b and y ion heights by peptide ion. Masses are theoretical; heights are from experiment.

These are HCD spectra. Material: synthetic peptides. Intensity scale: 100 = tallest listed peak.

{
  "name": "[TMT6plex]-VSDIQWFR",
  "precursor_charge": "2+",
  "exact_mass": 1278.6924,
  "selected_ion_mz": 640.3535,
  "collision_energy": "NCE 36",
  "msms": {"175.119": [53, "y1"],"322.187": [8, "y2"],"329.239": [22, "b1"],"416.271": [7, "b2"],"508.267": [8, "y3"],"531.298": [100, "b3"],"636.325": [6, "y4"],"644.382": [39, "b4"],"749.409": [81, "y5"],"772.440": [80, "b5"],"864.436": [6, "y6"],"951.468": [32, "y7"],"958.520": [16, "b6"]}
}

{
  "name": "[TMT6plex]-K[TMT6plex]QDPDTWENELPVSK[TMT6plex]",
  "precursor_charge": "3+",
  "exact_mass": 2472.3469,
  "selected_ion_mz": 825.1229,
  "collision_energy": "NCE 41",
  "msms": {"294.218": [2, "b1^2+"],"330.218": [3, "y4^2+"],"358.247": [4, "b2^2+"],"376.276": [17, "y1"],"415.760": [100, "b3^2+"],"463.308": [48, "y2"],"521.800": [49, "b5^2+"],"562.376": [15, "y3"],"572.324": [14, "b6^2+"],"572.824": [6, "y8^2+"],"587.428": [8, "b1"],"659.429": [68, "y4"],"665.364": [7, "b7^2+"],"665.864": [4, "y9^2+"],"715.487": [4, "b2"],"716.388": [3, "y10^2+"],"729.885": [13, "b8^2+"],"772.513": [7, "y5"],"786.907": [10, "b9^2+"],"830.514": [29, "b3"],"851.428": [3, "b10^2+"],"901.556": [2, "y6"],"1015.599": [2, "y7"],"1042.593": [8, "b5"],"1143.641": [3, "b6"],"1144.641": [2, "y8"],"1329.720": [1, "b7"]}
}

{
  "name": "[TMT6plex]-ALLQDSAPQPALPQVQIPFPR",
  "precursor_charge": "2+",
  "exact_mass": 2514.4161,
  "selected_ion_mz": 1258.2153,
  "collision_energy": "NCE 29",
  "msms": {"272.172": [6, "y2"],"301.207": [12, "b1"],"414.291": [25, "b2"],"516.293": [38, "y4"],"527.375": [25, "b3"],"629.377": [6, "y5"],"655.434": [19, "b4"],"757.436": [12, "y6"],"770.461": [62, "b5"],"856.504": [6, "y7"],"857.493": [31, "b6"],"928.530": [100, "b7"],"1081.615": [81, "y9"],"1153.641": [44, "b9"],"1194.699": [12, "y10"],"1321.731": [19, "b11"],"1362.789": [50, "y12"],"1434.815": [50, "b12"],"1587.901": [94, "y14"],"1658.938": [12, "y15"],"1659.927": [6, "b14"],"1745.970": [31, "y16"],"1860.997": [12, "y17"],"1989.055": [6, "y18"]}
}

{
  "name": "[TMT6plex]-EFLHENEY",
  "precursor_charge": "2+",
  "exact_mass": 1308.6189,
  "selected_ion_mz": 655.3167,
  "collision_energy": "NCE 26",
  "msms": {"182.081": [2, "y1"],"311.124": [2, "y2"],"359.213": [4, "b1"],"378.716": [23, "b4^2+"],"425.167": [6, "y3"],"443.237": [34, "b5^2+"],"500.258": [57, "b6^2+"],"506.281": [13, "b2"],"554.209": [4, "y4"],"564.780": [100, "b7^2+"],"619.365": [43, "b3"],"691.268": [8, "y5"],"756.424": [33, "b4"],"804.352": [1, "y6"],"885.467": [28, "b5"],"999.510": [4, "b6"]}
}

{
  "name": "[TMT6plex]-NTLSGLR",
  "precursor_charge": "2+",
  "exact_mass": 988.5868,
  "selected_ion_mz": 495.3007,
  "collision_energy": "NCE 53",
  "msms": {"175.119": [100, "y1"],"288.203": [6, "y2"],"344.213": [56, "b1"],"345.224": [12, "y3"],"432.257": [10, "y4"],"445.261": [69, "b2"],"545.341": [4, "y5"],"558.345": [21, "b3"],"645.377": [14, "b4"],"646.388": [9, "y6"],"702.398": [6, "b5"]}
}

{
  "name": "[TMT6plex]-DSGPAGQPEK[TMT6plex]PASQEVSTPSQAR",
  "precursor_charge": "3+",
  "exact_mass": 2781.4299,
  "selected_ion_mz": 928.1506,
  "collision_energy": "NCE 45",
  "msms": {"175.119": [59, "y1"],"246.156": [13, "y2"],"330.177": [2, "y6^2+"],"345.197": [100, "b1"],"374.215": [10, "y3"],"432.229": [50, "b2"],"461.247": [23, "y4"],"489.251": [90, "b3"],"558.299": [52, "y5"],"586.303": [26, "b4"],"657.341": [52, "b5"],"659.347": [12, "y6"],"713.391": [19, "b10^2+"],"714.362": [61, "b6"],"746.379": [19, "y7"],"797.435": [4, "b12^2+"],"840.951": [4, "b13^2+"],"842.421": [70, "b7"],"845.448": [24, "y8"],"857.968": [3, "y14^2+"],"904.981": [2, "b14^2+"],"939.473": [4, "b8"],"969.502": [5, "b15^2+"],"971.016": [3, "y16^2+"],"974.490": [10, "y9"],"1068.516": [14, "b9"],"1102.549": [6, "y10"],"1189.581": [11, "y11"],"1260.618": [7, "y12"],"1357.671": [31, "y13"]}
}

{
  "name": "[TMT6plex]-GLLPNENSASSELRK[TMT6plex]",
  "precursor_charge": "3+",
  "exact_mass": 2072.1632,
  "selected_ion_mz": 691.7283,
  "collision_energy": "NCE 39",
  "msms": {"266.692": [2, "y2^2+"],"287.192": [30, "b1"],"323.234": [18, "y3^2+"],"376.276": [29, "y1"],"387.755": [2, "y4^2+"],"400.276": [80, "b2"],"431.271": [2, "y5^2+"],"474.787": [2, "y6^2+"],"510.306": [3, "y7^2+"],"513.360": [100, "b3"],"532.377": [1, "y2"],"553.822": [4, "y8^2+"],"610.413": [1, "b4"],"610.843": [10, "y9^2+"],"645.461": [6, "y3"],"675.365": [4, "y10^2+"],"724.456": [11, "b5"],"732.386": [5, "y11^2+"],"774.503": [1, "y4"],"780.913": [44, "y12^2+"],"837.455": [8, "y13^2+"],"849.455": [2, "b14^2+"],"853.498": [8, "b6"],"861.536": [3, "y5"],"893.997": [2, "y14^2+"],"948.568": [5, "y6"],"967.541": [2, "b7"],"1019.605": [3, "y7"],"1054.573": [1, "b8"],"1106.637": [3, "y8"],"1220.680": [3, "y9"],"1349.722": [1, "y10"],"1560.818": [3, "y12"]}
}

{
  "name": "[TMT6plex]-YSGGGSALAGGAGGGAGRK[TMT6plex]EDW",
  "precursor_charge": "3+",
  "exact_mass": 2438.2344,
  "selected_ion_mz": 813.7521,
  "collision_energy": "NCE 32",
  "msms": {"393.234": [100, "b1"],"723.868": [33, "y13^2+"],"809.399": [100, "b7"],"922.483": [33, "b8"],"980.495": [33, "y20^2+"],"1024.011": [100, "y21^2+"]}
}

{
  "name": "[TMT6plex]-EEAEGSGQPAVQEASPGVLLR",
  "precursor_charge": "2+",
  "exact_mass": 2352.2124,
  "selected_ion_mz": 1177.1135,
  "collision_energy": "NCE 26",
  "msms": {"175.119": [29, "y1"],"288.203": [7, "y2"],"359.213": [22, "b1"],"401.287": [15, "y3"],"488.255": [31, "b2"],"500.355": [2, "y4"],"559.292": [19, "b3"],"654.430": [44, "y6"],"688.335": [56, "b4"],"741.462": [24, "y7"],"745.357": [15, "b5"],"812.499": [29, "y8"],"832.389": [21, "b6"],"889.410": [10, "b7"],"941.541": [13, "y9"],"1017.469": [100, "b8"],"1069.600": [28, "y10"],"1185.558": [13, "b10"],"1284.627": [21, "b11"],"1336.758": [67, "y13"],"1412.686": [8, "b12"],"1464.817": [4, "y14"],"1521.838": [8, "y15"],"1541.728": [8, "b13"],"1608.870": [3, "y16"],"1665.892": [13, "y17"],"1699.797": [7, "b15"],"1865.972": [3, "y19"]}
}

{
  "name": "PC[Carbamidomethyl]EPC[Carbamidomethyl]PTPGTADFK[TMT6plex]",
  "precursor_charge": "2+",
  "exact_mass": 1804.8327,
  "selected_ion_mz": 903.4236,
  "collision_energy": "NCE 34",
  "msms": {"258.091": [100, "b2"],"376.276": [36, "y1"],"387.133": [68, "b3"],"482.769": [34, "y7^2+"],"484.186": [8, "b4"],"523.344": [53, "y2"],"581.819": [6, "y9^2+"],"638.371": [12, "y3"],"644.217": [12, "b5"],"709.408": [15, "y4"],"810.456": [11, "y5"],"867.477": [13, "y6"],"964.530": [87, "y7"],"1065.578": [6, "y8"],"1162.631": [41, "y9"],"1322.661": [4, "y10"],"1419.714": [9, "y11"]}
}

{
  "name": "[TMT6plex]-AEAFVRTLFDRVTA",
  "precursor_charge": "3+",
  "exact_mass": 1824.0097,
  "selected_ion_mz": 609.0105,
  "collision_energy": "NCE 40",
  "msms": {"191.103": [22, "y2"],"301.207": [14, "b1"],"430.250": [38, "b2"],"446.272": [42, "y4"],"452.266": [24, "b6^2+"],"501.287": [79, "b3"],"502.790": [16, "b7^2+"],"559.332": [18, "b8^2+"],"561.299": [11, "y5"],"632.866": [20, "b9^2+"],"648.355": [86, "b4"],"690.380": [100, "b10^2+"],"698.391": [30, "y12^2+"],"708.367": [36, "y6"],"747.424": [31, "b5"],"762.912": [12, "y13^2+"],"768.430": [9, "b11^2+"],"821.452": [19, "y7"],"922.499": [39, "y8"]}
}

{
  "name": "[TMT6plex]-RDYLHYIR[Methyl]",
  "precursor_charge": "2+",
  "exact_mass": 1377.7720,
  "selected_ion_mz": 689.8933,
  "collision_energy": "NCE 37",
  "msms": {"189.135": [100, "y1"],"302.219": [12, "y2"],"386.271": [18, "b1"],"389.226": [2, "b4^2+"],"457.756": [72, "b5^2+"],"465.282": [39, "y3"],"501.298": [17, "b2"],"539.288": [44, "b6^2+"],"595.830": [10, "b7^2+"],"602.341": [8, "y4"],"664.362": [5, "b3"],"715.425": [7, "y5"],"777.446": [21, "b4"],"878.488": [25, "y6"],"914.505": [23, "b5"],"993.515": [17, "y7"],"1077.568": [11, "b6"],"1190.652": [12, "b7"]}
}